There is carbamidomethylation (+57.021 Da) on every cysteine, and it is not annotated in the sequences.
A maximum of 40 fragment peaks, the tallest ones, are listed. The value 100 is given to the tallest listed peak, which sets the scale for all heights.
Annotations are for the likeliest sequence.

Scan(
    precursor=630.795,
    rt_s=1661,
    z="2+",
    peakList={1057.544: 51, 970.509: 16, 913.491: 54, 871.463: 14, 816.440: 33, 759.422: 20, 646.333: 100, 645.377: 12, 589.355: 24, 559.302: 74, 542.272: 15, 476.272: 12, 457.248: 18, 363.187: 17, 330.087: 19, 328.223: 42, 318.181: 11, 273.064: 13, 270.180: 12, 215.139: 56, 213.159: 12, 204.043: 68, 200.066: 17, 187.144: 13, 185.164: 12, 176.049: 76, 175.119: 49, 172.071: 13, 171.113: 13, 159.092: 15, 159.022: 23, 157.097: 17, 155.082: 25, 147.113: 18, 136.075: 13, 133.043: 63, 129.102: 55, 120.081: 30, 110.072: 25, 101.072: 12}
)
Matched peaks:
* 175.12 = y1
* 559.30 = y5
* 646.33 = y6
* 759.42 = y7
* 816.44 = y8
* 913.49 = y9
* 457.25 = y9 2+
* 970.51 = y10
* 1057.54 = y11
* 204.04 = b1
* 542.27 = y5-NH3
* 273.06 = b2-H2O
* 330.09 = b3-H2O
* 176.05 = a1
* 155.08 = int. GP
* 171.11 = int. GL
* 133.04 = Imm-C(cam)
Assignment: (+43.01)-CSGPGLSPGMVR
Match confidence: firm
PTMs: carbamylation on the N-terminus; Molecular formula: C50H85N17O17S2; Protein match: Filamin-A (FLNA, P21333); Stretches of unproven order: P8-V11

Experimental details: The sample derives from Homo sapiens. Sample conditions: material: lung tissue; clinical group: lung squamous cell carcinoma tumor; method: label-free LC-MS/MS, Q Exactive, basic reversed-phase fractionation; fraction: bRPLC fraction 10. Digestion: trypsin. How were the ions fragmented? By HCD.